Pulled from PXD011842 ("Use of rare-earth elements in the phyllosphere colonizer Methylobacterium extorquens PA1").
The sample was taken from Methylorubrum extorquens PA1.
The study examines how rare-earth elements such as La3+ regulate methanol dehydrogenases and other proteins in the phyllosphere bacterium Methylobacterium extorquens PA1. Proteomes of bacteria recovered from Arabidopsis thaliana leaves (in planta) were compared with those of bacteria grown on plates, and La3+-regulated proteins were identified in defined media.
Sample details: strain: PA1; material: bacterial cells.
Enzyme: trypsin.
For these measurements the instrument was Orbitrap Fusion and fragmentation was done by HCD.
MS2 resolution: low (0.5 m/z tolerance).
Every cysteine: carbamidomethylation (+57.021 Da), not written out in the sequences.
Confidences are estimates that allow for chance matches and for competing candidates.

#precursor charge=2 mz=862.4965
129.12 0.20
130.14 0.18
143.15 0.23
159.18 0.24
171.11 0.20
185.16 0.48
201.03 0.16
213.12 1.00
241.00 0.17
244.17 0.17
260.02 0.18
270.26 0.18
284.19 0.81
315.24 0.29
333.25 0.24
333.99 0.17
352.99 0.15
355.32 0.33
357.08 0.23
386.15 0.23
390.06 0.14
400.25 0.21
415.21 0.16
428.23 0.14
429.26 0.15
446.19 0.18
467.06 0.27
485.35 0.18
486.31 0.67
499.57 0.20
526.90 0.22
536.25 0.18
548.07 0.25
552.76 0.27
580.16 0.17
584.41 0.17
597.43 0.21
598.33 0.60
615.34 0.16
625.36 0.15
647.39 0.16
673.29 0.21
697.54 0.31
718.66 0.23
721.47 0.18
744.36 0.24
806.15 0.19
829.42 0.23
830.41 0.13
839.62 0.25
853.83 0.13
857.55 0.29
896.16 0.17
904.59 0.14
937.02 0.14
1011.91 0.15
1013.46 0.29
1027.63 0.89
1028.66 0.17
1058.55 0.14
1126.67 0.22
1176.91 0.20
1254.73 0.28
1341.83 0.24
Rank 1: IVAVSGAVGLIEEPELK
Confidence in the match: high
Could also be: none in contention
Modified residues: none
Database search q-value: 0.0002
Order not shown by the fragments: G6-A7, G9-L10, P14-K17
Assignments: 129.12 y1-H2O; 185.16 a2; 213.12 b2; 284.19 b3; 355.32 a4; 486.31 y4; 598.33 b7; 615.34 y5; 697.54 b8; 744.36 y6; 806.15 y16^2+; 857.55 y7; 1027.63 y9; 1028.66 y9 13C; 1126.67 y10; 1254.73 y12; 1341.83 y13